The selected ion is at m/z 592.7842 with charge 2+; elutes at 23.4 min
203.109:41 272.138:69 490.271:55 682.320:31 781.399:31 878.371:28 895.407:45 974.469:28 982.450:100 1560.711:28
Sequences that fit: {"TTSNGSFSIDR": "90%"}
PTMs: none | Molecular formula: C48H77N15O20 | Matched intensity: 81% | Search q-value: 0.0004 | Protein's organism: Zea mays | Neutral mass: 1183.554 Da | Residues whose order the peaks leave open: S3-N4, G5-F7, S8-I9, D10-R11
Peak labels: y4 = 490.271; y7 = 781.399; y9 = 982.450; b2 = 203.109; b9 = 895.407; y2-H2O = 272.138; b9-NH3 = 878.371

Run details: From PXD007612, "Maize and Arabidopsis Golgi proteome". Species listed for the study: Arabidopsis thaliana and Zea mays. Proteolytic enzyme: trypsin. Mass spectrometer: TripleTOF 5600.